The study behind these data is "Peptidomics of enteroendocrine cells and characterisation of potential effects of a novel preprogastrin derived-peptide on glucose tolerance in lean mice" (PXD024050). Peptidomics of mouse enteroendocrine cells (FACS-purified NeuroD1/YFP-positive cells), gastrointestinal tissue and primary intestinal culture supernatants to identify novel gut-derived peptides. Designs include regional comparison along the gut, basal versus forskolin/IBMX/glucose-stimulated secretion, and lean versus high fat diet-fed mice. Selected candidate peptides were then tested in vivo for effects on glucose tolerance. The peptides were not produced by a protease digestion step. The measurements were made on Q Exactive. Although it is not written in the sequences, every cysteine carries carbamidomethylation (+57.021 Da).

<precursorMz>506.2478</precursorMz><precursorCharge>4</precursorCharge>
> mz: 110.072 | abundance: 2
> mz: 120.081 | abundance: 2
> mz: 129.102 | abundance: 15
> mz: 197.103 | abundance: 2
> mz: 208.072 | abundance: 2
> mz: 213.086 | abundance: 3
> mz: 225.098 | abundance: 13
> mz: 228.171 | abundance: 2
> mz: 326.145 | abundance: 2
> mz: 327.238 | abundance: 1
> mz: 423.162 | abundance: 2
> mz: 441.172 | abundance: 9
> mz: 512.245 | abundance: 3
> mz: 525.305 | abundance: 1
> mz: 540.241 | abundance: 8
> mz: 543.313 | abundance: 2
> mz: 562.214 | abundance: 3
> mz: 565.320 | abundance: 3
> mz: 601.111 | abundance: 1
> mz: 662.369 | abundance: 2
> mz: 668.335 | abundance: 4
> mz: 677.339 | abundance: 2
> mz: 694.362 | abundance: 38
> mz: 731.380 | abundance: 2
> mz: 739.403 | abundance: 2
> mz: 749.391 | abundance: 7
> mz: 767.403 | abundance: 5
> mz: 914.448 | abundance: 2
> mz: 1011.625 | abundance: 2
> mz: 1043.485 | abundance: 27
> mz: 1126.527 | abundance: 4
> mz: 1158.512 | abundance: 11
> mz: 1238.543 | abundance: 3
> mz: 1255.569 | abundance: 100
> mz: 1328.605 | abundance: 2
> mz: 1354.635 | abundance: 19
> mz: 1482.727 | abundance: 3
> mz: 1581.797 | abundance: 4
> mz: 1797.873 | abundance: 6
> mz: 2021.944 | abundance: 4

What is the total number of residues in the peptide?
17 amino acid residues.

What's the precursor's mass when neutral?
(m/z − 1.00728) × 4 = 2020.962 Da.

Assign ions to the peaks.
694.36 y_5 | 1043.49 y_8 +FSD | 1158.51 y_9 +D | 1255.57 y_10 +P | 1354.64 y_11 +V | 1482.73 y_12 +K | 1581.80 y_13 +V | 1797.87 y_15 +TD | 225.10 b_2 +SH | 326.15 b_3 +T | 441.17 b_4 +D | 540.24 b_5 +V | 668.34 b_6 +K | 767.40 b_7 +V | 1328.61 b_12 | 677.34 y_5-NH3 | 1238.54 y_10-NH3 | 423.16 b_4-H2O | 749.39 b_7-H2O | 197.10 a_2 | 512.25 a_5 | 739.40 a_7 | 213.09 int(PD) | 228.17 int(VK) | 327.24 int(VKV) | 562.21 int(PDFSD) | 110.07 imm H | 120.08 imm F

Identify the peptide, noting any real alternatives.
SHTDVKVPDFSDYRRAE
Certainty: confident, 99%

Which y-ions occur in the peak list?
y5, y8, y9, y10, y11, y12, y13 and y15.